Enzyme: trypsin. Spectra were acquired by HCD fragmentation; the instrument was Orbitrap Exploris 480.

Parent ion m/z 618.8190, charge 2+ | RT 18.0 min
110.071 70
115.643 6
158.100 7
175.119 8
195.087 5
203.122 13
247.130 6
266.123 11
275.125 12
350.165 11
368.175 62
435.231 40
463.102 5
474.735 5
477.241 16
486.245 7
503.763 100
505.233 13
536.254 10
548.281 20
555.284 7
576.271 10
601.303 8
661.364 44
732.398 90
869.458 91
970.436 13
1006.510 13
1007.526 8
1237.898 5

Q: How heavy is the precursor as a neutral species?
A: A neutral mass of 1235.623 Da follows from (m/z − 1.00728) × 2.

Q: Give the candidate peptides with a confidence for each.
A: MVHHALSSAQR
Estimated confidence: near certain, 99%

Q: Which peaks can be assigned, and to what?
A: y1 175.12 | y5 548.28 | y6 661.36 | y7 732.40 | y8 869.46 | y8++ 435.23 | y9 1006.51 | y9++ 503.76 | b3 368.18 | b4 505.23 | b5 576.27 | b3-H2O 350.17 | a2 203.12 | a4 477.24 | internal-HH-CO 247.13 | internal-HH 275.13 | immonium H 110.07

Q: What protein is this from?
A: Atlastin GTPase 2 (Atl2, A0A0G2JZY7), residues 557 to 567.